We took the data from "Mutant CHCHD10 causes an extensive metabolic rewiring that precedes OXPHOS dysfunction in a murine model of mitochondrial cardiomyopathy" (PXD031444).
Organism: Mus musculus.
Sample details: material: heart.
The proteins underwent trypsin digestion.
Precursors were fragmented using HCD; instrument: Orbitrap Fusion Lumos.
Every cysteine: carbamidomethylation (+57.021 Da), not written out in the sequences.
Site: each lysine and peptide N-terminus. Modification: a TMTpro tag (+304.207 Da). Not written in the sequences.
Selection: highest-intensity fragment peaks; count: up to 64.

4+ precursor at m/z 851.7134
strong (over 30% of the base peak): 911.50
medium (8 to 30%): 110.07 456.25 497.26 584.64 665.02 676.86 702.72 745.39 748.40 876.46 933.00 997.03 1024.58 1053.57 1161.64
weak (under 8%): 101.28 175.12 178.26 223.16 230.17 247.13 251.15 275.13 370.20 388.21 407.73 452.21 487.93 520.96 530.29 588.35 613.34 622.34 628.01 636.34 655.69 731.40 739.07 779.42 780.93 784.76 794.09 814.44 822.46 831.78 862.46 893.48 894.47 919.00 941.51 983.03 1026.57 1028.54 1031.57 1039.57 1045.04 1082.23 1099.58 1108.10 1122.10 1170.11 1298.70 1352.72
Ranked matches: {"GCGPEKDHVYLQLHHLPPEQLATR": 0.99}
Mods: only the fixed ones | Molecular formula: C139[13C]14H241N39[15N]4O42S | Monoisotopic mass: 3402.8116 Da | Error: +3.8 ppm | Intensity explained: 83% | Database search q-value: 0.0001 | Source protein: Succinate dehydrogenase [ubiquinone] flavoprotein subunit, mitochondrial (Sdha, Q8K2B3) | Location: 356-379 | Species: Mus musculus
Ions assigned:
110.07  imm H
175.12  y1
223.16  int(LH-28)
247.13  int(HH-28)
251.15  int(LH)
275.13  int(HH)
388.21  int(LHH)
407.73  y7^2+
452.21  int(PPEQ)
456.25  y8^2+
497.26  b8^3+
530.29  b9^3+
584.64  b10^3+
588.35  y5
622.34  b11^3+
636.34  int(PPEQLA)
665.02  b12^3+
676.86  b7^2+
702.72  b13^3+
745.39  b8^2+
748.40  b14^3+
794.09  b15^3+
814.44  y7
831.78  b16^3+
876.46  b10^2+
893.48  y8-18
894.47  y8-17
911.50  y8
933.00  b11^2+
997.03  b12^2+
1024.58  y9
1053.57  b13^2+
1122.10  b14^2+
1161.64  y10
1298.70  y11
1352.72  b7